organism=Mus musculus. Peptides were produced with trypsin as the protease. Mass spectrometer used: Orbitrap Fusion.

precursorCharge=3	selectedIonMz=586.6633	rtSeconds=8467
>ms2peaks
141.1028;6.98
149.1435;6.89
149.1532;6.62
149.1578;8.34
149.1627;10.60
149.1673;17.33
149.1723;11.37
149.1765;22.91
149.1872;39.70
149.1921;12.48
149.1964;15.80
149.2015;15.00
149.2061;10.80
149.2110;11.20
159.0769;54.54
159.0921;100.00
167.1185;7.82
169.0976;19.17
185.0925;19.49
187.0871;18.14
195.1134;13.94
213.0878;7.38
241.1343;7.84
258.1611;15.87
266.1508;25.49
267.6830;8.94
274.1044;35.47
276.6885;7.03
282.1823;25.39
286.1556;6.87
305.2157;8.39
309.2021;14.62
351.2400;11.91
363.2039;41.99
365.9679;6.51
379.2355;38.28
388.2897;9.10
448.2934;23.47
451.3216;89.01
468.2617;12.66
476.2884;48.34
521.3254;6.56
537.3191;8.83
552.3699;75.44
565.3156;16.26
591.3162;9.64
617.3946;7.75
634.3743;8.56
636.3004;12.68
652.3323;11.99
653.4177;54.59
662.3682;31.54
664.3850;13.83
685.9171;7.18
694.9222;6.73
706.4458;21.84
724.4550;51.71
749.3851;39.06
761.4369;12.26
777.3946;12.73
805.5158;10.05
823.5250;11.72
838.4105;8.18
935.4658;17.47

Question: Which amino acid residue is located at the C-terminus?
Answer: Lysine (K)

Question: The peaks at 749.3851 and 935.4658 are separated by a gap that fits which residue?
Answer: Gap 186.0807: tryptophan (W), residue mass 186.0793.

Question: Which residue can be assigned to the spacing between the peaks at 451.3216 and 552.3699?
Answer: The spacing comes out at 101.0483. That corresponds to threonine (T), residue mass 101.0477.

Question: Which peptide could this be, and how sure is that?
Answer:
#1 SADPPPAIWVATTK[TMTpro], probability 99%

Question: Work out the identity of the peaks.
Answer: imm. W = 159.0921 | y1 = 451.3216 | y2 = 552.3699 | y3 = 653.4177 | b2 = 159.0769 | y4 = 724.4550 | internal PPPAI = 476.2884 | internal PPPA = 363.2039 | b8 = 749.3851 | internal PPAI = 379.2355 | b3 = 274.1044 | internal PPPAIW = 662.3682 | internal PPA = 266.1508 | internal PAI = 282.1823 | y4-H2O = 706.4458 | internal DP-CO = 185.0925 | internal PA = 169.0976 | b9 = 935.4658 | internal PPAIW = 565.3156 | internal WV-CO = 258.1611 | internal PP = 195.1134 | internal PPAIWV = 664.3850 | b7 = 636.3004 | internal PAIW = 468.2617 | y5 = 823.5250 | y5-H2O = 805.5158 | y2-H2O++ = 267.6830 | tag ion = 305.2157 | internal PP-CO = 167.1185 | internal DP = 213.0878 | y2++ = 276.6885 | internal PA-CO = 141.1028 | internal WV = 286.1556

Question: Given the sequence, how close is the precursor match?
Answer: Using the theoretical m/z of 586.6634, one obtains an error of -0.2 ppm.